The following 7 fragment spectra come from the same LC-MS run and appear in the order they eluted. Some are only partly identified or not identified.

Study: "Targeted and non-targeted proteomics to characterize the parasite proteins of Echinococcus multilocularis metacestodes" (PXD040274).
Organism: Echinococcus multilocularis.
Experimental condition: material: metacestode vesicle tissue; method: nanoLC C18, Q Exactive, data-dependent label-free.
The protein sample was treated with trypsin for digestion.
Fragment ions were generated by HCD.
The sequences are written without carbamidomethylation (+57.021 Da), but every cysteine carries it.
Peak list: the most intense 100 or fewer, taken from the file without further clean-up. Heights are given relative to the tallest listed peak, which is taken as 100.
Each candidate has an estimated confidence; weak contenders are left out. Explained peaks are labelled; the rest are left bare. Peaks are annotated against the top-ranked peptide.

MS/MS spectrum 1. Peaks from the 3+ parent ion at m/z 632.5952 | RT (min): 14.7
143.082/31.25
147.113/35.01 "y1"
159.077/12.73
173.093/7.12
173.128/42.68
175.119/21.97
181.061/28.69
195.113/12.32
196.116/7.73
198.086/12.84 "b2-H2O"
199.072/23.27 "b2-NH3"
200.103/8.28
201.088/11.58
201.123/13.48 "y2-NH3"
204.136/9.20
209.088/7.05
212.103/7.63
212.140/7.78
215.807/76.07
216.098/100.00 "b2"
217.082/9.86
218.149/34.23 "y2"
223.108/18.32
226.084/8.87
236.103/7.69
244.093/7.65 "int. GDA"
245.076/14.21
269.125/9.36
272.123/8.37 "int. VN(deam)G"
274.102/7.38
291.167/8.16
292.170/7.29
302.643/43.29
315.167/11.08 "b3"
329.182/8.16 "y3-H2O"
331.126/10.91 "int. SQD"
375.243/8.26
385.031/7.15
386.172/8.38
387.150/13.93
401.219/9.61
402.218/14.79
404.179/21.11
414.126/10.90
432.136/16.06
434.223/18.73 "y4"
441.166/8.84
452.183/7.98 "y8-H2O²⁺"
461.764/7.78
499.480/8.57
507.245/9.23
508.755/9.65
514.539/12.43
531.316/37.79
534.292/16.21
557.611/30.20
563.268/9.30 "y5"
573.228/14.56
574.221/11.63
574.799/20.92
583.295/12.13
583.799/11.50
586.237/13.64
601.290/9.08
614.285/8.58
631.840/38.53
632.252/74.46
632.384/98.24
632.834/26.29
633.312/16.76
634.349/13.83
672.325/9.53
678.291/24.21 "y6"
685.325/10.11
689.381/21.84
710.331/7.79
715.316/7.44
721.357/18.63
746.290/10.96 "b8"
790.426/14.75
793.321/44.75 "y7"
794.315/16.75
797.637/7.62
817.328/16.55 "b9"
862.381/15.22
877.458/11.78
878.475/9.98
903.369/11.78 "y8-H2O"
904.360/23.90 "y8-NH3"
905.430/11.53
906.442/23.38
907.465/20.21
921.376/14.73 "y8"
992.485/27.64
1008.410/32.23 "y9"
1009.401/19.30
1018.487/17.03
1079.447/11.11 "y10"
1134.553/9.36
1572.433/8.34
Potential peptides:
* SQVN(deam)GSGDAASQDDESEAK	0.90
Calculated mass: 1894.7664 Da
Precursor mass error: -1.4 ppm

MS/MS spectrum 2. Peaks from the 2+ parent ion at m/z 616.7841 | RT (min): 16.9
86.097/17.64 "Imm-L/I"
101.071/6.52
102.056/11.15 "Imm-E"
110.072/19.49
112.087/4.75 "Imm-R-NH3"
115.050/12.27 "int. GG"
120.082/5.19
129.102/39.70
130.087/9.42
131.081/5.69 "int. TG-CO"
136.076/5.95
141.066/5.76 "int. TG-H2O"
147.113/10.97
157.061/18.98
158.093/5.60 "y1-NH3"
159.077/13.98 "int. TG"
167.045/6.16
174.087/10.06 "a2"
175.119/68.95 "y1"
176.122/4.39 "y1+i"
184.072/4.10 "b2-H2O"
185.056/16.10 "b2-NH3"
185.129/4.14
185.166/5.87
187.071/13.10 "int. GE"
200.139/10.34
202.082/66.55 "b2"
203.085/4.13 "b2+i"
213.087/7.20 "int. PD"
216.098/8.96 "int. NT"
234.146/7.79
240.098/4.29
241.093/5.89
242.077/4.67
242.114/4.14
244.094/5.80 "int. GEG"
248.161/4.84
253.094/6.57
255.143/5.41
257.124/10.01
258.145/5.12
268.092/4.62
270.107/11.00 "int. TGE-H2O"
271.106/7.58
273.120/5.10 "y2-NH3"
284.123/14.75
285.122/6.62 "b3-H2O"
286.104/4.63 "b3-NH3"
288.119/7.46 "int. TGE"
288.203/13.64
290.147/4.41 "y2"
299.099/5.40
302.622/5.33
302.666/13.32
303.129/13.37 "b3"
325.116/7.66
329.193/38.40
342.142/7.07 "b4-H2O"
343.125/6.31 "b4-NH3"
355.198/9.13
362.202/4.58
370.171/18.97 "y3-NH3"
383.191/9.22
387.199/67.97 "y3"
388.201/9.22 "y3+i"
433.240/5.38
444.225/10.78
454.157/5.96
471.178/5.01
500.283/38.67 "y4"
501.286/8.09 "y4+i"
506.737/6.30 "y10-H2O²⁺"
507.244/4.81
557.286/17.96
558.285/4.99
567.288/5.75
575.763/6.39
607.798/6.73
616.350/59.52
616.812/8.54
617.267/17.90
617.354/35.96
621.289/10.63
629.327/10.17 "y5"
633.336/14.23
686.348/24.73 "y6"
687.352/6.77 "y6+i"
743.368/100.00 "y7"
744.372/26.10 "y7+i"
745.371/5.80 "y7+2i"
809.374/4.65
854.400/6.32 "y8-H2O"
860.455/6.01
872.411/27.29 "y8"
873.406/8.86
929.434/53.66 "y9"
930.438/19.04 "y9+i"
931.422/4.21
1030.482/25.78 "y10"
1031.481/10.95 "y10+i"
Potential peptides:
* SNTGEGGELPDR selected as M+1	0.99
Calculated mass: 1230.5477 Da

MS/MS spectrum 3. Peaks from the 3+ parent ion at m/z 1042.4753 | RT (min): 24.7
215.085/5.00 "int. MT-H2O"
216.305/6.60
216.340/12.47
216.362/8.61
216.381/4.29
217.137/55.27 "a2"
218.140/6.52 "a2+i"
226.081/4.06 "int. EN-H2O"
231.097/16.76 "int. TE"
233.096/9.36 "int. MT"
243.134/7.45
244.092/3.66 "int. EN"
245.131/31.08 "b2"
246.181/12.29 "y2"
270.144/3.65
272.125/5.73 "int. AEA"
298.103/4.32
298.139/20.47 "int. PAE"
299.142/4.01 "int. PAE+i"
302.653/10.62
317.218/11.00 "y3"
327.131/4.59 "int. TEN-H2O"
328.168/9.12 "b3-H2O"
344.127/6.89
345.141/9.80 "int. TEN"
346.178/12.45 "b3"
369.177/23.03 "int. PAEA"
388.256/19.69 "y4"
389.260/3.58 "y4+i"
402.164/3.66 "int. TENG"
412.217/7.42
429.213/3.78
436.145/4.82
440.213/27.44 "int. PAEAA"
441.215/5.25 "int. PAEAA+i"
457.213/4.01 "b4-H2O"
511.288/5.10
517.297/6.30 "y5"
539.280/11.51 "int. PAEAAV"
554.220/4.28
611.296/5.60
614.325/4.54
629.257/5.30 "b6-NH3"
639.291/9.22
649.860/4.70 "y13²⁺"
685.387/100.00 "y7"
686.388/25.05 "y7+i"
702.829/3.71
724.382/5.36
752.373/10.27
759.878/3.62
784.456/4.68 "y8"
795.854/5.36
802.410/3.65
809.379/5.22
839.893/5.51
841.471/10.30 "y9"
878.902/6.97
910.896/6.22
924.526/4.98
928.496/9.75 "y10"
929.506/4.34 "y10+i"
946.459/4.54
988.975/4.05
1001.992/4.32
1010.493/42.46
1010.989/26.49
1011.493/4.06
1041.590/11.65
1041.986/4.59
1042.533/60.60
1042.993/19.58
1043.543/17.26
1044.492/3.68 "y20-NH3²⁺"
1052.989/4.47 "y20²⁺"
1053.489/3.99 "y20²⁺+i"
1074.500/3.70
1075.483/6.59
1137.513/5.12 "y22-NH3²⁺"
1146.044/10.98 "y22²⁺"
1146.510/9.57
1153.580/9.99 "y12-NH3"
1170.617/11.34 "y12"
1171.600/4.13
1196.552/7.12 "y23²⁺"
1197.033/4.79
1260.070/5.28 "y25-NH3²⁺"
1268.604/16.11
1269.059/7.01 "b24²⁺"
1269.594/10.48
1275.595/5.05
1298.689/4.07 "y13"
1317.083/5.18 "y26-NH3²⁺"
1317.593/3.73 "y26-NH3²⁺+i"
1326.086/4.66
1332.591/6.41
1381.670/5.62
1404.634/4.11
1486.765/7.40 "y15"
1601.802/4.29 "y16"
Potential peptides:
* IMTENGSTGEENMEDSTKQNSGVPAEAAVK selected as M+1	0.60
* IMTENGSTGEEN(deam)MEDSTKQNSGVPAEAAVK	0.20
* IMTEN(deam)GSTGEENMEDSTKQNSGVPAEAAVK	0.20
A deamidated peptide is hard to tell from a heavier isotope of the unmodified one.

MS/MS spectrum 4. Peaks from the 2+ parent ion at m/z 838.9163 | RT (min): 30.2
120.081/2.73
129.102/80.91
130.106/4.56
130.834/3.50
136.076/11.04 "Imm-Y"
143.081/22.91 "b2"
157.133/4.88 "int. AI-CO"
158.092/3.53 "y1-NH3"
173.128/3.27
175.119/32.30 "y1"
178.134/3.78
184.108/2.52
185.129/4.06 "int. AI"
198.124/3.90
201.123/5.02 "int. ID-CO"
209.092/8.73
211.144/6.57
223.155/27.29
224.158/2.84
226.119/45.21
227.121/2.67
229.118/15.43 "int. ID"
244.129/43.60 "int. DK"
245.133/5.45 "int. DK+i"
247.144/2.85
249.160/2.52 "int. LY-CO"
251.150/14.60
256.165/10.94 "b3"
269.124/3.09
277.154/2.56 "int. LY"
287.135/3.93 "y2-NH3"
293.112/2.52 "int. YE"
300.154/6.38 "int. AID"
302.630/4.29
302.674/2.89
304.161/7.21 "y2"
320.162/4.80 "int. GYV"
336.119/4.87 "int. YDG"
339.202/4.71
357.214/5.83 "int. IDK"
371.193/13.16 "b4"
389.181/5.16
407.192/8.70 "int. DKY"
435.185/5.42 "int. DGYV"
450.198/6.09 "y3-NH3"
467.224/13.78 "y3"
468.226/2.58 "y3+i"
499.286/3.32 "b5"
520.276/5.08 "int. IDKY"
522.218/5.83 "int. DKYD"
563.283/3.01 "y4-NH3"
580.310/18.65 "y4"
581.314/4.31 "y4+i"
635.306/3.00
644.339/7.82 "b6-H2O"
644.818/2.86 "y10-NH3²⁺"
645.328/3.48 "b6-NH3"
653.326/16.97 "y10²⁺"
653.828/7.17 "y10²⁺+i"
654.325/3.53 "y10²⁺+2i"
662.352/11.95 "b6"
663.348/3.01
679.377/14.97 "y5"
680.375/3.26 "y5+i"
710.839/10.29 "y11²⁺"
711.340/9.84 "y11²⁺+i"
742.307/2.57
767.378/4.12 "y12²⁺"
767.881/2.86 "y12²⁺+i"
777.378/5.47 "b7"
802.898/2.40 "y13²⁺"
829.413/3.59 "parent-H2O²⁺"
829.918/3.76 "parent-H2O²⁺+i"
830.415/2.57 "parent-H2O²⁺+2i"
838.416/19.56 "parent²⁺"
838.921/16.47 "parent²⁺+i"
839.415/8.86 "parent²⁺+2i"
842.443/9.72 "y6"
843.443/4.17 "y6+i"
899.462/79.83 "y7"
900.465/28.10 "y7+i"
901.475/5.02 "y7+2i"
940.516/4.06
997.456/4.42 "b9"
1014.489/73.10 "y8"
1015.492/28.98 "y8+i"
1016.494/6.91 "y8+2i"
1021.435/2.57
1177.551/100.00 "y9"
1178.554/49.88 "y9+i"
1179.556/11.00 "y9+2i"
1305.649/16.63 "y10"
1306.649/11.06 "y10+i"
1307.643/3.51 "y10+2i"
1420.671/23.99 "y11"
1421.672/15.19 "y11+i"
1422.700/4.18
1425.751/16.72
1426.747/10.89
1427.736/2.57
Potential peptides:
* AAIDKYDGYVLYER selected as M+1	0.90
Calculated mass: 1674.8253 Da

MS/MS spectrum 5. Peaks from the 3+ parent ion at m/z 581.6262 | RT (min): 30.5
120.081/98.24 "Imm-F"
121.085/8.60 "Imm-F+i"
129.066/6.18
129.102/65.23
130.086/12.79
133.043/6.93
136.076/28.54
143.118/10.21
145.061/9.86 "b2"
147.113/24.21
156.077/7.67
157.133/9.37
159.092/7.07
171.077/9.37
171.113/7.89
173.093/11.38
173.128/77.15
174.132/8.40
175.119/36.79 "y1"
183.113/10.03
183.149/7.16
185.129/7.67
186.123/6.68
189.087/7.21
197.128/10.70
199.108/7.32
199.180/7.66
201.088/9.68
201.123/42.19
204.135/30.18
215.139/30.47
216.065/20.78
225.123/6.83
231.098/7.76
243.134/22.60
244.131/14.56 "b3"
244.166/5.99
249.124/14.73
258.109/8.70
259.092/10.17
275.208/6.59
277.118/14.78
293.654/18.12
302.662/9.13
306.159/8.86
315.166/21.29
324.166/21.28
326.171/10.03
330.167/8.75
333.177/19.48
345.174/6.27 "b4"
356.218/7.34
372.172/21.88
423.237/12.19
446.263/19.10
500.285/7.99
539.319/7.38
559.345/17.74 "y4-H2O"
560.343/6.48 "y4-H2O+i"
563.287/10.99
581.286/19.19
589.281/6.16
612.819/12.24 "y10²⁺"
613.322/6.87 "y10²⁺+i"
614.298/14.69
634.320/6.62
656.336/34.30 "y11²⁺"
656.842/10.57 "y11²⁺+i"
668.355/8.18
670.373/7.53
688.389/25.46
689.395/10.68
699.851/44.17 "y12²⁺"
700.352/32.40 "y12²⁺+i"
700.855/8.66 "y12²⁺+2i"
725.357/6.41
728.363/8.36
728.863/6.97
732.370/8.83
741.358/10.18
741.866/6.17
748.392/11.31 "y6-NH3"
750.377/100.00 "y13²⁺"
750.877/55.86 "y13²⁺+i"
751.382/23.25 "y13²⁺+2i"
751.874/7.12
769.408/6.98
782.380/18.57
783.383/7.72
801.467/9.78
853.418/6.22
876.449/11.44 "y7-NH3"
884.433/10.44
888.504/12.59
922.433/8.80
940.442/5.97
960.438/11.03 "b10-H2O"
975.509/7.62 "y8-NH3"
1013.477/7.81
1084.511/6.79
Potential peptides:
* SGVTSSTMVQGMVFRR	0.90
Calculated mass: 1741.8604 Da
Precursor mass error: -2.1 ppm

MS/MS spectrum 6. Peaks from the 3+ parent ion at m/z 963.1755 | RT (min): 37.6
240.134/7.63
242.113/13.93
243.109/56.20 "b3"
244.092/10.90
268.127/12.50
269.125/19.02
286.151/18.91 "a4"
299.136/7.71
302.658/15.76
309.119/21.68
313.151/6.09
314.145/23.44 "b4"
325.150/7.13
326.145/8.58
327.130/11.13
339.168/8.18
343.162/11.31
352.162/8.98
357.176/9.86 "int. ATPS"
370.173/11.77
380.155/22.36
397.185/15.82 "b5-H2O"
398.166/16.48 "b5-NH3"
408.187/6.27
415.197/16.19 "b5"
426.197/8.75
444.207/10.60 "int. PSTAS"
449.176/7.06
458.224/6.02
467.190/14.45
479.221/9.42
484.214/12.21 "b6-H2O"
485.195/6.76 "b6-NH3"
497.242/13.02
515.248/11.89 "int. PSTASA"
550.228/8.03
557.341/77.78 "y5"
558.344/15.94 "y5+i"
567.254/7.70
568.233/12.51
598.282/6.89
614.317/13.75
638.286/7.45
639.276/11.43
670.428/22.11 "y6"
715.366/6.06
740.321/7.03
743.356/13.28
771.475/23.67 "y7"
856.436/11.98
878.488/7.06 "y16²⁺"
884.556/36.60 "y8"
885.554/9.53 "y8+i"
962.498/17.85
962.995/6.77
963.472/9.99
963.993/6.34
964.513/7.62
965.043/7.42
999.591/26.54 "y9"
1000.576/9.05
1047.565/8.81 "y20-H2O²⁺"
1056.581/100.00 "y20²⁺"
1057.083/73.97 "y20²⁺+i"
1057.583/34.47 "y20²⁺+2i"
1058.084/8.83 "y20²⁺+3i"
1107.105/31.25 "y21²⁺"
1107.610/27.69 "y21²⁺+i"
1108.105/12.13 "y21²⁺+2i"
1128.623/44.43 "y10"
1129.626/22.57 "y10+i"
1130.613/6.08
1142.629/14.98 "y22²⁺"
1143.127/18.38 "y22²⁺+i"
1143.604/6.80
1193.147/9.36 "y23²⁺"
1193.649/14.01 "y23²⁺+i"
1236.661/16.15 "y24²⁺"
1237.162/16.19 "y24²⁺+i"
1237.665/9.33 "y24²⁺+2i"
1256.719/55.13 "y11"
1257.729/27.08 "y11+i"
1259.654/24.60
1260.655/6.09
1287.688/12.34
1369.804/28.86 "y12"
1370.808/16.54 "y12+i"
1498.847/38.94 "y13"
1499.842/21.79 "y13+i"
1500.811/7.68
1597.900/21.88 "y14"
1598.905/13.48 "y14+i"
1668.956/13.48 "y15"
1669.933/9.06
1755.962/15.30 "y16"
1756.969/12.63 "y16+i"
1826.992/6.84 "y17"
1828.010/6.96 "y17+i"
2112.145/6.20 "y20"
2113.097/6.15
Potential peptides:
* AGNATSTATPSTASAVEIKEDLTLPTAIR selected as M+1	0.99
Calculated mass: 2885.4982 Da

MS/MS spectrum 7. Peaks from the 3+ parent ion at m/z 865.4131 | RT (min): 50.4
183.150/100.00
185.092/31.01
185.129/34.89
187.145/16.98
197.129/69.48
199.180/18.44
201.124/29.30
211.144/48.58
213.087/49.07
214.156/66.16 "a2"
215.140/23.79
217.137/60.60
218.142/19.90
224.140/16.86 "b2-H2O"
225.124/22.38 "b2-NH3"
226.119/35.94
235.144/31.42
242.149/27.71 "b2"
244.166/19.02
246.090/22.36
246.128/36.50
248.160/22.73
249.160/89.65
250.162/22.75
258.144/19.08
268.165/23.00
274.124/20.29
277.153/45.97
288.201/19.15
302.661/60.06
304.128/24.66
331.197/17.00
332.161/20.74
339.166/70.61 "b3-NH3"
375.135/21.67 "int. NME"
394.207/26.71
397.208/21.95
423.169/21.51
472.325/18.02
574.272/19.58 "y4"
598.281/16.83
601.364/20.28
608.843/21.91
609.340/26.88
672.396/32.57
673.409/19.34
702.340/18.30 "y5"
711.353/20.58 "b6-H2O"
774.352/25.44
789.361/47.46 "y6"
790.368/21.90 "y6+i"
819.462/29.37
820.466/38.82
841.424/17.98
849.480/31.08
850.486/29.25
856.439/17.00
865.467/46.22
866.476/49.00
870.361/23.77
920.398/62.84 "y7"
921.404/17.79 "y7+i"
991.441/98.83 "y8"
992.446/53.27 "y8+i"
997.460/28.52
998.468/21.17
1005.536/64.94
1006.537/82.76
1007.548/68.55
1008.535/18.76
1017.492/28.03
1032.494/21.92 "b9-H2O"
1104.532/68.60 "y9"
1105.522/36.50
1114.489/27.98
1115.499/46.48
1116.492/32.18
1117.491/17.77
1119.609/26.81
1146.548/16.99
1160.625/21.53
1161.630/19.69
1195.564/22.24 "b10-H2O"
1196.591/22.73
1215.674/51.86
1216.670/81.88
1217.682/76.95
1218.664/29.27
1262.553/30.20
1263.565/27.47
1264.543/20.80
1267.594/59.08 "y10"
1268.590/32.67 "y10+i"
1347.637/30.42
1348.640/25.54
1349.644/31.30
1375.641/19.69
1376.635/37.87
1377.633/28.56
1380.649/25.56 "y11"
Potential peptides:
* QINMELYASYLYLAMSQHFDR selected as M+1	0.98
Calculated mass: 2592.2141 Da